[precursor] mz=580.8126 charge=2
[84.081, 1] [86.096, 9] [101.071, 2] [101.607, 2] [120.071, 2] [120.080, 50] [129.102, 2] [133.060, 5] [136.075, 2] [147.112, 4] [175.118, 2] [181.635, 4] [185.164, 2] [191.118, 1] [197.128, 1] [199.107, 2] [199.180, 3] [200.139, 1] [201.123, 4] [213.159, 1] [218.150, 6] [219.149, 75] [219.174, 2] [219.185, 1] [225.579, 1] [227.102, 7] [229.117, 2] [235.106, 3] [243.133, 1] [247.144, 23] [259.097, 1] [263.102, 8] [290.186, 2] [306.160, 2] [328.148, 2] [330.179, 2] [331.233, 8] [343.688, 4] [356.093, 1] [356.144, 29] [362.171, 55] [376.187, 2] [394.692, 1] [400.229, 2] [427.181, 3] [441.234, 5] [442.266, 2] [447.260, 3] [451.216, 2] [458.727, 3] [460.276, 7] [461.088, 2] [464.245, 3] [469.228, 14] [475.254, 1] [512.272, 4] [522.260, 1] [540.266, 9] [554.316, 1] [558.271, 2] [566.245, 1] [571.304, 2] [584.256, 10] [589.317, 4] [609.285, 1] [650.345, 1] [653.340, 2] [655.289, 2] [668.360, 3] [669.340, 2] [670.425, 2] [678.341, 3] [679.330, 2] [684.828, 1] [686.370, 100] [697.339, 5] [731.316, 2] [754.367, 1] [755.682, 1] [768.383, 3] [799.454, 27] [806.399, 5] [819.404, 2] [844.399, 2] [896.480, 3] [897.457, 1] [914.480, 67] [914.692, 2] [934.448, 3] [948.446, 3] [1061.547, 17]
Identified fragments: y1 +K = 147.112; y2 +A = 218.150; y3 +I = 331.233; y4 +E = 460.276; y5 +E = 589.317; y6 +P = 686.370; y6²⁺ = 343.688; y7 +L = 799.454; y7²⁺ = 400.229; y8 +D = 914.480; y9 +F = 1061.547; b2 +VF = 247.144; b3 +D = 362.171; b4 +L = 475.254; y1-H2O = 129.102; y2-H2O = 200.139; y2-NH3 = 201.123; y4-H2O = 442.266; y5-H2O = 571.304; y6-H2O = 668.360; y6-NH3 = 669.340; y8-NH3 = 897.457; a2 = 219.149; a4 = 447.260; internal PE-CO = 199.107; internal PE = 227.102; internal DL = 229.117; internal FD-CO = 235.106; internal EI = 243.133; internal FD = 263.102; internal PEE = 356.144; internal FDL = 376.187; internal LPEE = 469.228; internal PEEIA = 540.266; imm. K-NH3 = 84.081; imm. L/I = 86.096; imm. F = 120.080
Top hit: VFDLPEEIAK
Estimated confidence: confident
Lower-ranked matches: none
Molecular formula: C54H85N11O17
Monoisotopic mass: 1159.6125 Da
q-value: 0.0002
Measured neutral mass: 1159.611 Da
Order taken from the database: none

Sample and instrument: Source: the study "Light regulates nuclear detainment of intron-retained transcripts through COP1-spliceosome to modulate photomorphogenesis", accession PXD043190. Taxonomy: Arabidopsis thaliana. Proteins were subjected to digestion with trypsin. The spectra come from Orbitrap Fusion, and fragmentation was by HCD.